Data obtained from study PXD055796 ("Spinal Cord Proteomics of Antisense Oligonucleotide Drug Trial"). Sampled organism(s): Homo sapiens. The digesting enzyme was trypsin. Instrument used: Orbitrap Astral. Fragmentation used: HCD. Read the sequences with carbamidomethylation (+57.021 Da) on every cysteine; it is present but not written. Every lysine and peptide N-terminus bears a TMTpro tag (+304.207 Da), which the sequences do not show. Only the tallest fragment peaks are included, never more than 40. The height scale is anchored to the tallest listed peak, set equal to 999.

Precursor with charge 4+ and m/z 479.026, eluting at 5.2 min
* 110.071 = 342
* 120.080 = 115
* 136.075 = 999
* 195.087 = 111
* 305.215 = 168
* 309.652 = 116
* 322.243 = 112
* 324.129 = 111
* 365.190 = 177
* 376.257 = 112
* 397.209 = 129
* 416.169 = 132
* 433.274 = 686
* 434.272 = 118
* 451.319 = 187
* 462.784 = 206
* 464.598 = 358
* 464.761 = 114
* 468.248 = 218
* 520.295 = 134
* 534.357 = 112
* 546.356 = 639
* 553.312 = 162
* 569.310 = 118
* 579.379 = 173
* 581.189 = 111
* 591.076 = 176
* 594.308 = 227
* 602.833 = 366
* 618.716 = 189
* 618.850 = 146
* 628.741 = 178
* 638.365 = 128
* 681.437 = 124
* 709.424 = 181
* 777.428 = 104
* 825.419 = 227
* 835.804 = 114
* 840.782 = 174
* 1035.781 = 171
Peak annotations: Imm-Y 136.08, b_1 433.27, b_2 546.36, y_8^2 602.83, Imm-H 110.07, y_5^2 468.25, y_1 451.32, b_3 709.42, whole tag 305.22, y_7^2 553.31, parent^3 638.37, a_3 681.44, y_2-CH4SO 534.36, GH internal 195.09, GHE internal 324.13
Possible identities:
* QLYVLGHEAM(ox)K | 99%
PTMs: oxidation on M10; Elemental formula: C74[13C]14H143N17[15N]4O23S; Theoretical neutral mass: 1912.0737 Da; From protein: Ubiquitin-like modifier-activating enzyme 1 (UBA1, P22314); Residues: 58-68; Observed mass: 1912.075 Da; Residues the ladder does not order: L5-G6, H7-M10